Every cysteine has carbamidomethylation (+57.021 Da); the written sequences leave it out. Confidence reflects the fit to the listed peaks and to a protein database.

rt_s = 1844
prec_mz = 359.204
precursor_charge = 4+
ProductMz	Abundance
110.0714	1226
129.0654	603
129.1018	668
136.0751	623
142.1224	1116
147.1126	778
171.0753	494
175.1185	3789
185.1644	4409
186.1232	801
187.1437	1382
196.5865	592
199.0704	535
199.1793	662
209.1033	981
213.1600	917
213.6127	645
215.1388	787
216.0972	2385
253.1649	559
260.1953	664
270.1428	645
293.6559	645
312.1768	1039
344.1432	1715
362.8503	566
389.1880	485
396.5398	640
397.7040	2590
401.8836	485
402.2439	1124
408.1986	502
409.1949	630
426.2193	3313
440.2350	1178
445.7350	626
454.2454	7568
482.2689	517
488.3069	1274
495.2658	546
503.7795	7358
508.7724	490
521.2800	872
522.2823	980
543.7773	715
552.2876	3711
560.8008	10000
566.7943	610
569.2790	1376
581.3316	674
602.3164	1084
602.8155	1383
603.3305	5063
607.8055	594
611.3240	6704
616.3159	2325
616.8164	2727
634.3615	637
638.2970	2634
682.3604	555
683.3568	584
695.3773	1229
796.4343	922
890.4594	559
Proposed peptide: VLTNVLRPDNHR
P(correct): 99%
Formula: C61H104N22O18 | Cleavages seen: 9 of 11 | Protein: Partitioning defective 6 homolog beta (PARD6B, Q9BYG5) | Species: Homo sapiens | Neutral mass: 1432.787 Da | Order not fixed by the main ion series: V1-L2, P8-D9
Fragment ions:
110.0714 H immonium
175.1185 y1
185.1644 a2
187.1437 int LT-CO
213.1600 b2
213.6127 y3^2
215.1388 int LT
216.0972 int TN
312.1768 y2
389.1880 y6-NH3^2
397.7040 y6^2
409.1949 y3-NH3
426.2193 y3
445.7350 y7-NH3^2
454.2454 y7^2
482.2689 int LRPD
495.2658 y8-NH3^2
503.7795 y8^2
552.2876 y9-NH3^2
560.8008 y9^2
602.3164 y10-H2O^2
602.8155 y10-NH3^2
611.3240 y10^2
638.2970 y5
890.4594 y7-NH3

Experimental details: The sample was prepared from Homo sapiens. Dissociation method: HCD.